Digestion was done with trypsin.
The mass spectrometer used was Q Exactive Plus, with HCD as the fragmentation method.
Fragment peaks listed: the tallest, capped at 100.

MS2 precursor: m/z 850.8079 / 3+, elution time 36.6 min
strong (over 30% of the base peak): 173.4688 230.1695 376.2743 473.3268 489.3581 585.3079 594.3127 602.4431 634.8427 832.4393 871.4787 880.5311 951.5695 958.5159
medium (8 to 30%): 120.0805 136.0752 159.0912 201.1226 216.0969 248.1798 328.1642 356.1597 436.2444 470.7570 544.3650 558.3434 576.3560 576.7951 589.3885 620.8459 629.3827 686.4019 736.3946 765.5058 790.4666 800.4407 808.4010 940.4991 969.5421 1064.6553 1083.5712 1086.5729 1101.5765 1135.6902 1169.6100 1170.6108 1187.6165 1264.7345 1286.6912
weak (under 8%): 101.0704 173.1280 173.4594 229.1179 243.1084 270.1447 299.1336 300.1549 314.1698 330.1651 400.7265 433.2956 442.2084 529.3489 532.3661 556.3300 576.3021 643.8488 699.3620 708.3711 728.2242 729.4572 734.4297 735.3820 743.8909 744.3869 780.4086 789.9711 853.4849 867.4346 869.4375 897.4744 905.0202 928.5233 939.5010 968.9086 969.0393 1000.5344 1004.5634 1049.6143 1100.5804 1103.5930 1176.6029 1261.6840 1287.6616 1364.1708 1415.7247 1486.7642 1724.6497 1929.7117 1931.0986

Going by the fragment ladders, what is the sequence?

Neutral precursor mass: 2549.402 Da, from m/z 850.8079 at charge 3+.

y-ion series, C-terminus onward, starting at 19.018 (water plus a proton):
y1 376.2743: +357.2565 = K(+229.16)
y2 489.3581: +113.0838 = L/I
y3 602.4431: +113.0850 = L/I
y4 765.5058: +163.0627 = Y
y5 880.5311: +115.0253 = D
y6 951.5695: +71.0384 = A
y7 1064.6553: +113.0858 = L/I
y8 1135.6902: +71.0349 = A
y9 1264.7345: +129.0443 = E
Difference between MH+ and the last y ion: 1285.67 = an open gap

In the b series, reading runs from the N-terminus and begins at a proton (1.007):
b 558.3434: +557.3361 = an open gap
b 629.3827: +71.0393 = A
b 686.4019: +57.0192 = G
b 800.4407: +114.0388 = N
b 871.4787: +71.0380 = A
b 958.5159: +87.0372 = S
b 1086.5729: +128.0570 = Q
b 1187.6165: +101.0436 = T
b 1286.6912: +99.0747 = V
b 1415.7247: +129.0335 = E
b 1486.7642: +71.0395 = A

That gives [557.3361 Da]AGNASQTVEALADYLLK(tmt); these steps do not settle the rest. I and L are not distinguished.

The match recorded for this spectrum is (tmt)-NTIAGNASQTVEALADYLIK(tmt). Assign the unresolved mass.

The gap of 557.3361 is (tmt)-NTI, calculated 557.338.
The peptide's calculated mass is 2549.411 Da.

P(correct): 99%
Interpreted peaks: immonium Q at 101.0704 | immonium Y at 136.0752 | int. TV-CO at 173.1280 | int. TV at 201.1226 | int. SQ at 216.0969 | int. VE at 229.1179 | whole tag at 230.1695 | int. AGN at 243.1084 | int. VEA at 300.1549 | int. EAL at 314.1698 | int. TVE at 330.1651 | y1 at 376.2743 | y2 at 489.3581 | b3 at 558.3434 | y3 at 602.4431 | b4 at 629.3827 | b5 at 686.4019 | y4 at 765.5058 | b6 at 800.4407 | b7 at 871.4787 | y5 at 880.5311 | b8-H2O at 940.4991 | y6 at 951.5695 | b8 at 958.5159 | y7 at 1064.6553 | b9 at 1086.5729 | y8 at 1135.6902 | b10-H2O at 1169.6100 | b10-H2O 13C at 1170.6108 | b10 at 1187.6165 | y9 at 1264.7345 | b11 at 1286.6912 | b12 at 1415.7247 | b13 at 1486.7642